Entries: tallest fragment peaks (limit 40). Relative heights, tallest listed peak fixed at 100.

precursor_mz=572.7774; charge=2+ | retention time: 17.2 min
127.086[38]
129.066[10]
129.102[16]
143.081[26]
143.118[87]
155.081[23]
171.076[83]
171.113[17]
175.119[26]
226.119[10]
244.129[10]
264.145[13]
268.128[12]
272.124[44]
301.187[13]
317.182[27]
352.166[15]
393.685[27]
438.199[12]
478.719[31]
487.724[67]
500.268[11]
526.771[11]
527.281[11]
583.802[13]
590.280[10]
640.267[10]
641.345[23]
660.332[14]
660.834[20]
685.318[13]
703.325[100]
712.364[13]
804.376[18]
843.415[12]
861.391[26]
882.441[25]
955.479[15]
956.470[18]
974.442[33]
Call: GLP[Oxidation]GTP[Oxidation]GTDGP[Oxidation]K
Estimated confidence: fair
Not ruled out: nothing close
Measured neutral mass: 1143.540 Da
What each peak is:
703.325  y7
143.118  a2
171.076  int(P[Oxidation]G)
487.724  y10++
272.124  int(P[Oxidation]GT)
974.442  y10
478.719  y10-H2O++
317.182  y3
393.685  y8-H2O++
861.391  y9
143.081  int(P[Oxidation]G-CO)
804.376  y8
171.113  b2
129.102  y1-H2O
352.166  y7++
685.318  y7-H2O
590.280  y6

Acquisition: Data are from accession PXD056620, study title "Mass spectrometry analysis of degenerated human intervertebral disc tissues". The sample derives from Homo sapiens. Sample conditions: material: intervertebral disc; clinical group: degenerative disc disease. Protein cleavage by trypsin. Data were collected with HCD fragmentation on Q Exactive HF.